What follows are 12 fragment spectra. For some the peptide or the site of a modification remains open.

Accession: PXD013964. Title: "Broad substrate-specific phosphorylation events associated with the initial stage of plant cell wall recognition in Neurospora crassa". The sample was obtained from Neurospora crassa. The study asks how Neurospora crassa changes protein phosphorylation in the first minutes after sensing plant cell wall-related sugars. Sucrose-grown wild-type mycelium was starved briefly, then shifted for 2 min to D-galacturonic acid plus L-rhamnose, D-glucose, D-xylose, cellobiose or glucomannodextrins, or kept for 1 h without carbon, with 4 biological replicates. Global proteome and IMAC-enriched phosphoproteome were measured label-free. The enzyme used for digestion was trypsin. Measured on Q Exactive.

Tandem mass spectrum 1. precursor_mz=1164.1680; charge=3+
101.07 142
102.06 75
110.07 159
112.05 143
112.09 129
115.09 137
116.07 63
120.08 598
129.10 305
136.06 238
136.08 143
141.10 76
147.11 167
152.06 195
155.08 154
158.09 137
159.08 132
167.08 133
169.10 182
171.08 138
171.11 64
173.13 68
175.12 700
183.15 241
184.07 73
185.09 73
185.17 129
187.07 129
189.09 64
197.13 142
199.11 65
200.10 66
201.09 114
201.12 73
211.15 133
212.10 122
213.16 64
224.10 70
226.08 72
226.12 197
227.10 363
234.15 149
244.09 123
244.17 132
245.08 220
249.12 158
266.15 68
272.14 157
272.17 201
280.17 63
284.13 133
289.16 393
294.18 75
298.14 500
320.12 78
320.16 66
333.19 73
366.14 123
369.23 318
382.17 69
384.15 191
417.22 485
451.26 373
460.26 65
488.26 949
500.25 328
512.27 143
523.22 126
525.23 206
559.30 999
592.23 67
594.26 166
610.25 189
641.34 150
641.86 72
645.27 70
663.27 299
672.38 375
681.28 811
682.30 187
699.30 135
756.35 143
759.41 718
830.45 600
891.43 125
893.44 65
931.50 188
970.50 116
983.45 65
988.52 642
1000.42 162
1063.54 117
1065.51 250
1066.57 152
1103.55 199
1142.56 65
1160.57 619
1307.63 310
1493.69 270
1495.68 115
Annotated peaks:
| m/z | ion |
|---|---|
| 175.12 | y1 +R |
| 289.16 | y2 +N |
| 417.22 | y3 +Q |
| 488.26 | y4 +A |
| 559.30 | y5 +A |
| 672.38 | y6 +L |
| 759.41 | y7 +S |
| 830.45 | y8 +A |
| 931.50 | y9 +T |
| 988.52 | y10 +G |
| 1103.55 | y11 +D |
| 1160.57 | y12 +G |
| 1307.63 | y13 +F |
| 1493.69 | y15 +GE |
| 1495.68 | y29^2 |
| 158.09 | y1-NH3 |
| 272.14 | y2-NH3 |
| 970.50 | y10-H2O |
| 1142.56 | y12-H2O |
| 244.09 | b3-H3PO4 |
| 141.10 | int AP-CO |
| 155.08 | int GP |
| 159.08 | int TG |
| 169.10 | int AP |
| 171.11 | int IG |
| 173.13 | int SI-CO |
| 183.15 | int PL-CO |
| 187.07 | int GE |
| 199.11 | int PE-CO |
| 200.10 | int AQ |
| 201.09 | int EA |
| 201.12 | int SI |
| 211.15 | int PL |
| 227.10 | int PE |
| 245.08 | int ED |
| 284.13 | int GPE |
| 298.14 | int PEA |
| 320.12 | int FGD |
| 512.27 | int PLTEA |
| 101.07 | immonium Q |
| 102.06 | immonium E |
| 112.09 | immonium R-NH3 |
| 120.08 | immonium F |
First choice: SSS(ph)TGPEAPLTEAEDEDSIGEFGDGTASLAAQNR selected as M+1 - 30%; or SS(ph)STGPEAPLTEAEDEDSIGEFGDGTASLAAQNR selected as M+1 - 25%; or S(ph)SSTGPEAPLTEAEDEDSIGEFGDGTASLAAQNR selected as M+1 - 25%; or SSST(ph)GPEAPLTEAEDEDSIGEFGDGTASLAAQNR selected as M+1 - 15%
The site of the modification is ambiguous.
Source protein: Kinesin-like protein KIP2 (NCU02626, Q7SDI4) | Residues: 729-762

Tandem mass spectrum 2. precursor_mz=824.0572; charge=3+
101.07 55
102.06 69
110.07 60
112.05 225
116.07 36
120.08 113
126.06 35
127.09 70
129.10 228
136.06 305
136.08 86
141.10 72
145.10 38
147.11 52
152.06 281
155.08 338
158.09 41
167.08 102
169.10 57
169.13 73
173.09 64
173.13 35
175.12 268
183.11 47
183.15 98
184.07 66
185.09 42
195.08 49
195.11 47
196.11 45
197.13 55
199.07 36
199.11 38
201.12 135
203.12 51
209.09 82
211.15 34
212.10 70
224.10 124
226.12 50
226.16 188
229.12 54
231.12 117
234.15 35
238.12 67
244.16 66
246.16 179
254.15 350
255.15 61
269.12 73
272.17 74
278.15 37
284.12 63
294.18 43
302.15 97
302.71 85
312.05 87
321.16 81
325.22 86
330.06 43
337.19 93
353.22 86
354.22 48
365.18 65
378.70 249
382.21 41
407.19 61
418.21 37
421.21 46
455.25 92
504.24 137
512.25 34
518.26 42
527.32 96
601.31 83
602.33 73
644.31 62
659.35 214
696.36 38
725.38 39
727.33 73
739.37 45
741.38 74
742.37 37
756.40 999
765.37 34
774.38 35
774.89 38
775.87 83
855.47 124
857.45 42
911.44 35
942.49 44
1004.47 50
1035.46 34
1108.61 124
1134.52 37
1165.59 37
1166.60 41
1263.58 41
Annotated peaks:
| m/z | ion |
|---|---|
| 175.12 | y1 +R |
| 246.16 | y2 +A |
| 602.33 | y6 |
| 659.35 | y7 +G |
| 756.40 | y8 +P |
| 378.70 | y8^2 |
| 855.47 | y9 +V |
| 1108.61 | y12 +PGV |
| 158.09 | y1-NH3 |
| 739.37 | y8-NH3 |
| 224.10 | b3-H3PO4 |
| 321.16 | b4-H3PO4 |
| 418.21 | b5-H3PO4 |
| 644.31 | b7-H3PO4 |
| 1035.46 | b10-H3PO4 |
| 1134.52 | b11-H3PO4 |
| 212.10 | int PGG |
| 254.15 | int PGV |
| 269.12 | int PGGG |
| 284.12 | int EPG |
| 353.22 | int PGVV |
| 382.21 | int PGGGI |
| 421.21 | int PPPE |
| 102.06 | immonium E |
First choice: GS(ph)PPPPET(ph)PIVEPGVVPGGGIEAR selected as M+1 - 98%
Mods: phosphorylation on S2 and phosphorylation on T8 | Source protein: Fso1 (so, Q7SDK1) | Residues: 259-282 | Residues the ladder does not order: G1-E12, P13-V15, G19-E22

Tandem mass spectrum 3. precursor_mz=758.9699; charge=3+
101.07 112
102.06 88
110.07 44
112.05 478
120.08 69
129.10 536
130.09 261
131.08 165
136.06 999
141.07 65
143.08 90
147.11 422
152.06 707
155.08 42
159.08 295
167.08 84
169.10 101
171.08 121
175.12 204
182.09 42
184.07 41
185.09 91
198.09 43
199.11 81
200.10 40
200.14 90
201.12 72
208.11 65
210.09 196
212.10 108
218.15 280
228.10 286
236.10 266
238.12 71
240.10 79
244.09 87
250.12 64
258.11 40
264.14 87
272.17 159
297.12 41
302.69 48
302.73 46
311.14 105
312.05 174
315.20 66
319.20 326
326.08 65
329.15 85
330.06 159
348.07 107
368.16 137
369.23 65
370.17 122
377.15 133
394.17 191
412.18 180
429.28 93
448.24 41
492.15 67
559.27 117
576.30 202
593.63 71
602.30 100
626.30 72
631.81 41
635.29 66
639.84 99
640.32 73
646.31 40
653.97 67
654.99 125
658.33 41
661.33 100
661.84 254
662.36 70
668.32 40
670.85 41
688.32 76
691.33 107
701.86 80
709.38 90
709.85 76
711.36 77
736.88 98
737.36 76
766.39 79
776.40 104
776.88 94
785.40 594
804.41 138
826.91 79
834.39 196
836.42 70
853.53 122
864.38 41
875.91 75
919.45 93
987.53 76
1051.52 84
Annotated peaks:
| m/z | ion |
|---|---|
| 147.11 | y1 +K |
| 218.15 | y2 +A |
| 319.20 | y3 +T |
| 448.24 | y4 +E |
| 576.30 | y5 +Q |
| 691.33 | y6 +D |
| 804.41 | y7 +L |
| 919.45 | y8 +D |
| 834.39 | y15^2 |
| 159.08 | b2 +TG |
| 326.08 | b3 +S(ph) |
| 129.10 | y1-H2O |
| 130.09 | y1-NH3 |
| 200.14 | y2-H2O |
| 201.12 | y2-NH3 |
| 559.27 | y5-NH3 |
| 658.33 | y12-NH3^2 |
| 736.88 | y14-H3PO4^2 |
| 785.40 | y15-H3PO4^2 |
| 875.91 | y16-H3PO4^2 |
| 141.07 | b2-H2O |
| 228.10 | b3-H3PO4 |
| 329.15 | b4-H3PO4 |
| 131.08 | a2 |
| 101.07 | immonium Q |
| 102.06 | immonium E |
First choice: TGS(ph)TT(ph)PS(ph)AGRSLDLDQETAK - 45%; or TGS(ph)TT(ph)PSAGRS(ph)LDLDQETAK - 40%
The site of the modification is ambiguous.
Source protein: Polarized growth protein Boi2 (NCU06648, Q7S7I3) | Residues: 639-658

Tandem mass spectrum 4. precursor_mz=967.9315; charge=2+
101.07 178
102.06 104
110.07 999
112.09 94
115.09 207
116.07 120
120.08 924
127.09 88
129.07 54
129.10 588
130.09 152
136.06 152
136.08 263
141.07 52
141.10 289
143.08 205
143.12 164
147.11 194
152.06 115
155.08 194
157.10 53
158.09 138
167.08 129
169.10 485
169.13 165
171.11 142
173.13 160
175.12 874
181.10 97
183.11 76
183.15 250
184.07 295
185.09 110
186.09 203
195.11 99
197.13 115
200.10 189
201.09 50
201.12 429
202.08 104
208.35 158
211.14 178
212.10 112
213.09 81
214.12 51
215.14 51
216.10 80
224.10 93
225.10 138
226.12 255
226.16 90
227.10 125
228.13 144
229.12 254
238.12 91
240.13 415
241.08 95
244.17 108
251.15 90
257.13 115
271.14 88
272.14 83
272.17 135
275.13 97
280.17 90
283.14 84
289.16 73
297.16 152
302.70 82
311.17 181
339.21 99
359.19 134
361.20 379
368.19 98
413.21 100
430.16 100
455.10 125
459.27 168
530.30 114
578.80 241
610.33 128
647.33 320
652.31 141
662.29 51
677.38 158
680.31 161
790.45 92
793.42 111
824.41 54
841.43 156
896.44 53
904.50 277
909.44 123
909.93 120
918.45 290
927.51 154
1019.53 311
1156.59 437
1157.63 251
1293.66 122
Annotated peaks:
| m/z | ion |
|---|---|
| 175.12 | y1 +R |
| 289.16 | y2 +N |
| 459.27 | y4 +GI |
| 530.30 | y5 +A |
| 677.38 | y6 +F |
| 790.45 | y7 +L |
| 904.50 | y8 +N |
| 1019.53 | y9 +D |
| 1156.59 | y10 +H |
| 578.80 | y10^2 |
| 1293.66 | y11 +H |
| 647.33 | y11^2 |
| 158.09 | y1-NH3 |
| 272.14 | y2-NH3 |
| 824.41 | y15-H3PO4^2 |
| 430.16 | b5-H3PO4 |
| 680.31 | b7-H3PO4 |
| 918.45 | p-H3PO4^2 |
| 110.07 | immonium H |
| 112.09 | immonium R-NH3 |
| 120.08 | immonium F |
First choice: TSGS(ph)DIHHDNLFAGINR selected as M+1 - 60%; or T(ph)SGSDIHHDNLFAGINR selected as M+1 - 20%; or TS(ph)GSDIHHDNLFAGINR selected as M+1 - 15%
The site of the modification is ambiguous.
Source protein: Uncharacterized protein (NCU09370, V5IQW5) | Residues: 63-79

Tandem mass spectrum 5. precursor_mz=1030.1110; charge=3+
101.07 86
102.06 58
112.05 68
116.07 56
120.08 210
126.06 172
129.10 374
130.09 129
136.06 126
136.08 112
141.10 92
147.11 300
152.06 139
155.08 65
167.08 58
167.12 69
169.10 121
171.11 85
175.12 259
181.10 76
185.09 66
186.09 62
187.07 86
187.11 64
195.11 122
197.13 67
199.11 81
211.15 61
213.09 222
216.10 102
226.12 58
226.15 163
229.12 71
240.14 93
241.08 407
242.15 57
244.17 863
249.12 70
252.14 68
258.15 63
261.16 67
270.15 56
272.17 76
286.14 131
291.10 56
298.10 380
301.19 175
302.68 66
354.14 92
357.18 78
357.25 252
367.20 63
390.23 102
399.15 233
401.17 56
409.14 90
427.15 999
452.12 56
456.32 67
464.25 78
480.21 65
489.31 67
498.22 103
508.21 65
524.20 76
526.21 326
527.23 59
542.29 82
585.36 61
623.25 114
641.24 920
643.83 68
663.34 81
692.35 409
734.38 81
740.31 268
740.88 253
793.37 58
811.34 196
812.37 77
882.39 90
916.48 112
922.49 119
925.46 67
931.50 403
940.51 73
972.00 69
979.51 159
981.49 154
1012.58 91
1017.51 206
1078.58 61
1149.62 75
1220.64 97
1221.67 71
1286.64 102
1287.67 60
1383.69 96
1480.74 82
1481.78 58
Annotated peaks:
| m/z | ion |
|---|---|
| 147.11 | y1 +K |
| 663.34 | y6 |
| 734.38 | y7 +A |
| 1017.51 | y9 +PW |
| 1286.64 | y12 +PTA |
| 643.83 | y12^2 |
| 1383.69 | y13 +P |
| 692.35 | y13^2 |
| 1480.74 | y14 +P |
| 740.88 | y14^2 |
| 129.10 | y1-H2O |
| 130.09 | y1-NH3 |
| 258.15 | y2-NH3 |
| 452.12 | b5-H3PO4 |
| 101.07 | immonium Q |
| 102.06 | immonium E |
First choice: S(ph)GSGT(ph)PDTTSDASVLAPPPTAPWAGTETQK selected as M+1 - 25%; or SGS(ph)GT(ph)PDTTSDASVLAPPPTAPWAGTETQK selected as M+1 - 10%; or SGSGT(ph)PDTTSDAS(ph)VLAPPPTAPWAGTETQK selected as M+1 - 10%; or S(ph)GS(ph)GTPDTTSDASVLAPPPTAPWAGTETQK selected as M+1 - 5%
The site of the modification is ambiguous.

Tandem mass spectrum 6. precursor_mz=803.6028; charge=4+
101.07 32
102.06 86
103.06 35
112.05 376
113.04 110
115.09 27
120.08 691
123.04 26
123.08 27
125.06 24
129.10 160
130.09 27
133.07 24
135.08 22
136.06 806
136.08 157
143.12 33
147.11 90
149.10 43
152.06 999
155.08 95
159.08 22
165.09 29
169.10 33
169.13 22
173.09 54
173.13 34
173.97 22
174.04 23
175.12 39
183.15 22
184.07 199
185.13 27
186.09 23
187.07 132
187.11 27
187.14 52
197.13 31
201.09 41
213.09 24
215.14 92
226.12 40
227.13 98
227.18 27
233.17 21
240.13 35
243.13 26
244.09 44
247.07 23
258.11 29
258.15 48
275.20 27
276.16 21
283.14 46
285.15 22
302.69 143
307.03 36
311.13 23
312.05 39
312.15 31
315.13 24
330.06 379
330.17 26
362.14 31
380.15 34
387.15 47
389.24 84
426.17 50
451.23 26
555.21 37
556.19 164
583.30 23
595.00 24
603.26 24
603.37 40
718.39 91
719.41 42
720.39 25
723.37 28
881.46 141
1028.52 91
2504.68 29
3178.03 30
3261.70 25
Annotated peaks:
| m/z | ion |
|---|---|
| 147.11 | y1 +K |
| 276.16 | y2 +E |
| 389.24 | y3 +I |
| 603.37 | y5 +TL |
| 718.39 | y6 +D |
| 881.46 | y7 +Y |
| 1028.52 | y8 +F |
| 201.09 | b2 +EA |
| 387.15 | b4 +EG |
| 129.10 | y1-H2O |
| 130.09 | y1-NH3 |
| 258.15 | y2-H2O |
| 426.17 | b5-H2O |
| 555.21 | b6-H2O |
| 102.06 | a1 |
| 173.09 | a2 |
| 244.09 | int EGG |
| 258.11 | int AEG |
| 285.15 | int NAV |
| 312.15 | int DTL-H2O |
| 315.13 | int AEGG |
| 330.17 | int DTL |
| 120.08 | immonium F |
| 136.08 | immonium Y |
First choice: EAEGGEAGSDADEEEKNAVT(ph)LFYDTLIEK selected as M+1 - 50%; or EAEGGEAGS(ph)DADEEEKNAVTLFYDTLIEK selected as M+1 - 40%
The site of the modification is ambiguous.
Source protein: FACT complex subunit ctc-1 (ctc-1, Q7RWW0) | Residues: 192-220

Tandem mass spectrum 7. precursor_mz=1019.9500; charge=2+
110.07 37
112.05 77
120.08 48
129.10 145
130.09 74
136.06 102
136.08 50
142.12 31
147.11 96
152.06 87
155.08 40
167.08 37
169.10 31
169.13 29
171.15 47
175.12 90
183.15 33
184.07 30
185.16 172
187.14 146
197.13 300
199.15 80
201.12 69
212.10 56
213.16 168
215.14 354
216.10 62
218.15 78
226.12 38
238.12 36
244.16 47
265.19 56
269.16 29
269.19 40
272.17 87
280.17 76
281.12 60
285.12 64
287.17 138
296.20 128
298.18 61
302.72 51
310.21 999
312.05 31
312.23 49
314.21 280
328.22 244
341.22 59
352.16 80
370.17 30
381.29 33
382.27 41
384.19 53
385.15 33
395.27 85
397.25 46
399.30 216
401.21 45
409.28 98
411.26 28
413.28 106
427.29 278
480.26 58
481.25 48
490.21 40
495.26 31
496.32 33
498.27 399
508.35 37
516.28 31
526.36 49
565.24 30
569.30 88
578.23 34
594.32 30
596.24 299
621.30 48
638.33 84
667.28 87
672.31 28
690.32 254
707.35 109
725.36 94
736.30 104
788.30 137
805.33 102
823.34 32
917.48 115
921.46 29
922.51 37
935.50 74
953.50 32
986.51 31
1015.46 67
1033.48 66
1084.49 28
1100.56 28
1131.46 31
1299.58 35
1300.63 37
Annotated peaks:
| m/z | ion |
|---|---|
| 147.11 | y1 +K |
| 218.15 | y2 +A |
| 385.15 | y3 +S(ph) |
| 596.24 | y5 +PN |
| 667.28 | y6 +A |
| 1131.46 | y10 |
| 215.14 | b2 +LT |
| 328.22 | b3 +L |
| 427.29 | b4 +V |
| 526.36 | b5 +V |
| 129.10 | y1-H2O |
| 130.09 | y1-NH3 |
| 201.12 | y2-NH3 |
| 287.17 | y3-H3PO4 |
| 401.21 | y4-H3PO4 |
| 498.27 | y5-H3PO4 |
| 578.23 | y5-H2O |
| 569.30 | y6-H3PO4 |
| 736.30 | y7-H3PO4 |
| 823.34 | y8-H3PO4 |
| 1033.48 | y10-H3PO4 |
| 197.13 | b2-H2O |
| 310.21 | b3-H2O |
| 409.28 | b4-H2O |
| 508.35 | b5-H2O |
| 187.14 | a2 |
| 399.30 | a4 |
| 169.10 | int AP |
| 171.15 | int VV-CO |
| 185.16 | int LV-CO |
| 199.15 | int VV |
| 212.10 | int PN |
| 213.16 | int LV |
| 216.10 | int TN |
| 280.17 | int PLS-H2O |
| 296.20 | int TLV-H2O |
| 298.18 | int PLS |
| 312.23 | int LVV |
| 314.21 | int TLV |
| 413.28 | int TLVV |
First choice: LTLVVTNS(ph)PLSS(ph)APNS(ph)AK - 40%; or LTLVVT(ph)NSPLSS(ph)APNS(ph)AK - 25%; or LTLVVTNS(ph)PLS(ph)SAPNS(ph)AK - 15%; or LTLVVT(ph)NS(ph)PLSSAPNS(ph)AK - 10%
The site of the modification is ambiguous.
Source protein: Uncharacterized protein (NCU07192, Q1K5V2) | Residues: 47-64

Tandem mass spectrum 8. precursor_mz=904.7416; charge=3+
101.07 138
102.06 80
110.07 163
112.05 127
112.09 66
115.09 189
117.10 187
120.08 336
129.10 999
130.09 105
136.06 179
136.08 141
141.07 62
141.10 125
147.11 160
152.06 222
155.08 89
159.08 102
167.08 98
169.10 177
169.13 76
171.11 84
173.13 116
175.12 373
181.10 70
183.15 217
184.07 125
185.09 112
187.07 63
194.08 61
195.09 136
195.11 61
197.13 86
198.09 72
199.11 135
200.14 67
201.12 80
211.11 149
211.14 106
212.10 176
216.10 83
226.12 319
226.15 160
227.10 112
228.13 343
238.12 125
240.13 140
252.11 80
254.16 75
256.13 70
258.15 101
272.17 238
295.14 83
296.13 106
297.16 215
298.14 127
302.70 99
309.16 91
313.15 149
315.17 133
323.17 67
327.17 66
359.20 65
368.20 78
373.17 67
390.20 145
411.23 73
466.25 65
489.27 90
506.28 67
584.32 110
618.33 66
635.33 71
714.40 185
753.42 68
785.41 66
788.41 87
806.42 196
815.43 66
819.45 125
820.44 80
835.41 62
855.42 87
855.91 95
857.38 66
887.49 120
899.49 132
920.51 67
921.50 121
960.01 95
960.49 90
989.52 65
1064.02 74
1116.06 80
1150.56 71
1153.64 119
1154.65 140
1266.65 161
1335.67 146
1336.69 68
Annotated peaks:
| m/z | ion |
|---|---|
| 147.11 | y1 +K |
| 390.20 | y3 +NE |
| 489.27 | y4 +V |
| 899.49 | y8 |
| 187.07 | b2 +GE |
| 315.17 | b3 +K |
| 129.10 | y1-H2O |
| 130.09 | y1-NH3 |
| 258.15 | y2-H2O |
| 373.17 | y3-NH3 |
| 785.41 | y7-NH3 |
| 297.16 | b3-H2O |
| 298.14 | b3-NH3 |
| 159.08 | a2 |
| 102.06 | immonium E |
| 112.09 | immonium R-NH3 |
First choice: GEKGDSSAGSRPDSAT(ph)EVPAELVNEK selected as M+2 - 25%; or GEKGDSSAGSRPDS(ph)ATEVPAELVNEK selected as M+2 - 10%; or GEKGDS(ph)SAGSRPDSATEVPAELVNEK selected as M+2 - 5%; or GEKGDSS(ph)AGSRPDSATEVPAELVNEK selected as M+2 - 5%
The site of the modification is ambiguous.

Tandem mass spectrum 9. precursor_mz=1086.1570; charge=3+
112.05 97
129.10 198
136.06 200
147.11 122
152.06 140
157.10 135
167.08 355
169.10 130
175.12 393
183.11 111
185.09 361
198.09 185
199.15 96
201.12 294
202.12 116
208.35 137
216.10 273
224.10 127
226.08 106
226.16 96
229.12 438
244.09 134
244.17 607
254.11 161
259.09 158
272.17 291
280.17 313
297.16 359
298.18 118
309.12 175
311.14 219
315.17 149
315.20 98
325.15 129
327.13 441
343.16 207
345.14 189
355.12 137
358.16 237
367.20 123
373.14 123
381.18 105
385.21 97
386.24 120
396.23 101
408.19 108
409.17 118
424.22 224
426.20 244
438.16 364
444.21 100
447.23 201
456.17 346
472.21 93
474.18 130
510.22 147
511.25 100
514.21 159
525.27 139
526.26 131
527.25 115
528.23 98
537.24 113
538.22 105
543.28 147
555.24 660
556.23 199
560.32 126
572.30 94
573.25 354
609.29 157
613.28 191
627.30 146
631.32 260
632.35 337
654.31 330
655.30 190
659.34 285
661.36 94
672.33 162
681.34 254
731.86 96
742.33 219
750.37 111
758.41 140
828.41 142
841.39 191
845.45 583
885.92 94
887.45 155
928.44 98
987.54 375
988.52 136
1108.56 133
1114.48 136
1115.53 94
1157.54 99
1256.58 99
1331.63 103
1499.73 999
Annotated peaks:
| m/z | ion |
|---|---|
| 175.12 | y1 +R |
| 447.23 | y4 +SAN |
| 560.32 | y5 +L |
| 661.36 | y6 +T |
| 845.45 | y8 +PS |
| 828.41 | y8-NH3 |
| 885.92 | y17-H3PO4^2 |
| 224.10 | b3-H2O |
| 311.14 | b4-H2O |
| 424.22 | b5-H2O |
| 511.25 | b6-H2O |
First choice: GSPSLSTSQPSSAISPLS(ph)PSGHTS(ph)PSTLSANR selected as M+1 - 15%; or GSPSLSTSQPSSAISPLSPS(ph)GHTS(ph)PSTLSANR selected as M+1 - 10%; or GSPSLSTSQPSSAISPLS(ph)PS(ph)GHTSPSTLSANR selected as M+1 - 5%; or GSPSLSTSQPSSAISPLSPSGHT(ph)S(ph)PSTLSANR selected as M+1 - 5%
The site of the modification is ambiguous.

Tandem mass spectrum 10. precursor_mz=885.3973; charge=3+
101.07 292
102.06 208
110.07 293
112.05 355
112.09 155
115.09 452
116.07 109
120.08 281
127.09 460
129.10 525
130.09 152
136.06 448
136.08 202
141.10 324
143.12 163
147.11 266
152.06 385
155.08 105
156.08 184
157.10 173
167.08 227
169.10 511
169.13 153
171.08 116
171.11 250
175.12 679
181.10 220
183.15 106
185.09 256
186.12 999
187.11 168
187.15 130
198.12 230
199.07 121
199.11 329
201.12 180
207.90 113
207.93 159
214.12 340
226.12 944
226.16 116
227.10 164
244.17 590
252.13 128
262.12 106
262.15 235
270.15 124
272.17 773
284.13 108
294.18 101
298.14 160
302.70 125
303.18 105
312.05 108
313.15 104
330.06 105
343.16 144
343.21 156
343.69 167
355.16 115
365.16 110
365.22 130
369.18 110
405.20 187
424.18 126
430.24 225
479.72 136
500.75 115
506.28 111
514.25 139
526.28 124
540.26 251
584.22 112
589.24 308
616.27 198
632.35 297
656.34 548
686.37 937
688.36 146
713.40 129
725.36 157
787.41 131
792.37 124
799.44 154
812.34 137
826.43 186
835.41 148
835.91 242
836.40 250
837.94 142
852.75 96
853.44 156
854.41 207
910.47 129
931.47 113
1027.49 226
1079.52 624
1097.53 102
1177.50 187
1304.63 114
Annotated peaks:
| m/z | ion |
|---|---|
| 175.12 | y1 +R |
| 272.17 | y2 +P |
| 343.21 | y3 +A |
| 430.24 | y4 +S |
| 656.34 | y6 +PE |
| 1177.50 | y10 |
| 589.24 | y10^2 |
| 169.10 | b2 +AP |
| 270.15 | b3 +T |
| 725.36 | y7-H3PO4 |
| 854.41 | y8-H3PO4 |
| 1079.52 | y10-H3PO4 |
| 540.26 | y10-H3PO4^2 |
| 1304.63 | y12-H3PO4 |
| 252.13 | b3-H2O |
| 365.22 | b4-H2O |
| 141.10 | a2 |
| 355.16 | int PQE |
| 101.07 | immonium Q |
| 102.06 | immonium E |
| 112.09 | immonium R-NH3 |
First choice: APTITIDTTAVS(ph)PQPQES(ph)PESAPR selected as M+1 - 50%; or APTIT(ph)IDTTAVSPQPQES(ph)PESAPR selected as M+1 - 25%; or APTITIDTT(ph)AVSPQPQES(ph)PESAPR selected as M+1 - 5%; or APTITIDT(ph)TAVSPQPQES(ph)PESAPR selected as M+1 - 5%
The site of the modification is ambiguous.
Source protein: Calcium-transporting ATPase (nca-2, Q1K6I5) | Residues: 23-46

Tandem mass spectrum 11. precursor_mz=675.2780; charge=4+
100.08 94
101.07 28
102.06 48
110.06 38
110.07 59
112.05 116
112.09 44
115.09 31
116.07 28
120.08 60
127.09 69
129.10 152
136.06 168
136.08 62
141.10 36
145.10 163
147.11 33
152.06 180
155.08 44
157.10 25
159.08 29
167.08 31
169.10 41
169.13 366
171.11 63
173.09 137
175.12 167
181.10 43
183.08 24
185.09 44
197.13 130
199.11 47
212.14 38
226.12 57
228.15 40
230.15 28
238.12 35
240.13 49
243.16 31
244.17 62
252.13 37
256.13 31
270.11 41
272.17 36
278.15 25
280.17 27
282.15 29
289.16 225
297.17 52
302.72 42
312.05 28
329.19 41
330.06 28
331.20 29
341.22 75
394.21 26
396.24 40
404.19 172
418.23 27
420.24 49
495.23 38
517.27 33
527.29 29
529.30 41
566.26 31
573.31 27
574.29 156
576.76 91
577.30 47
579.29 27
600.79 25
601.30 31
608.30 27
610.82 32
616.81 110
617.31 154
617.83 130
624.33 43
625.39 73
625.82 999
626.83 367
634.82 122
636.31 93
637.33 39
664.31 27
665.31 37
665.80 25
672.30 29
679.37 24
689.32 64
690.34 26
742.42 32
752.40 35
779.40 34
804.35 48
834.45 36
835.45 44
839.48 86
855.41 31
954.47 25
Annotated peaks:
| m/z | ion |
|---|---|
| 175.12 | y1 +R |
| 289.16 | y2 +N |
| 404.19 | y3 +D |
| 517.27 | y4 +I |
| 574.29 | y5 +G |
| 689.32 | y6 +D |
| 804.35 | y7 +D |
| 173.09 | b2 +AT |
| 155.08 | b2-H2O |
| 252.13 | b3-H2O |
| 145.10 | a2 |
| 102.06 | immonium E |
| 112.09 | immonium R-NH3 |
| 136.08 | immonium Y |
First choice: ATPVPTTTKPAS(ph)YSS(ph)DEDDGIDNR selected as M+1 - 10%; or ATPVPTTTKPAS(ph)YS(ph)SDEDDGIDNR selected as M+1 - 10%; or ATPVPTTTKPASYS(ph)S(ph)DEDDGIDNR selected as M+1 - 5%; or ATPVPT(ph)TTKPAS(ph)YSSDEDDGIDNR selected as M+1 - 5%
The site of the modification is ambiguous.

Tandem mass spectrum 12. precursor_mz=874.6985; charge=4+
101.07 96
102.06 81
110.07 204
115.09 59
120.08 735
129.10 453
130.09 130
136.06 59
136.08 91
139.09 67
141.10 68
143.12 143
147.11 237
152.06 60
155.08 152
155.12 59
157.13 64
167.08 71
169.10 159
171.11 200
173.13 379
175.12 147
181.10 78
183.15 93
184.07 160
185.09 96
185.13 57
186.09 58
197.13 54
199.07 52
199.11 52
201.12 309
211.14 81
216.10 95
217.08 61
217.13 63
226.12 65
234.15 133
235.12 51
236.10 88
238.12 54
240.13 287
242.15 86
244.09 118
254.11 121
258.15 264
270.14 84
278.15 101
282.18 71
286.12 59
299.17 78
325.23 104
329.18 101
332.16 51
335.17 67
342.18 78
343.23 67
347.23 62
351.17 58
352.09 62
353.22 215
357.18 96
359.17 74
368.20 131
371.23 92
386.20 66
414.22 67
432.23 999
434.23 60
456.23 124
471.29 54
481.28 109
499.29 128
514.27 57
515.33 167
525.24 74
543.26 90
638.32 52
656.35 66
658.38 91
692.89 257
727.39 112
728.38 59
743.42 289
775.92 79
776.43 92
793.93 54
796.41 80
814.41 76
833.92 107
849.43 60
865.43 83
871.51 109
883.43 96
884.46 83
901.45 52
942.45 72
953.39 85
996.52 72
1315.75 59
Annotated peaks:
| m/z | ion |
|---|---|
| 147.11 | y1 +K |
| 278.15 | y2 +M |
| 335.17 | y3 +G |
| 432.23 | y4 +P |
| 743.42 | y7 +PTI |
| 871.51 | y8 +K |
| 1315.75 | y12 |
| 658.38 | y12^2 |
| 833.92 | y15^2 +PSS(ph) |
| 171.11 | b2 +GL |
| 258.15 | b3 +S |
| 371.23 | b4 +I |
| 499.29 | b5 +Q |
| 129.10 | y1-H2O |
| 130.09 | y1-NH3 |
| 414.22 | y4-H2O |
| 692.89 | y13-H3PO4^2 |
| 240.13 | b3-H2O |
| 353.22 | b4-H2O |
| 481.28 | b5-H2O |
| 143.12 | a2 |
| 343.23 | a4 |
| 471.29 | a5 |
| 286.12 | int PGM |
| 329.18 | int SIQ |
| 332.16 | int PSF |
| 342.18 | int PPF |
| 352.09 | int PSS(ph) |
| 359.17 | int PFN |
| 386.20 | int NSLA |
| 456.23 | int PPFN |
| 543.26 | int PPFNS |
| 656.35 | int PPFNSL |
| 101.07 | immonium Q |
| 102.06 | immonium E |
| 120.08 | immonium F |
First choice: GLSIQPPFNSLASSLVSEPSS(ph)PSFIKPTIPGMK selected as M+2 - 80%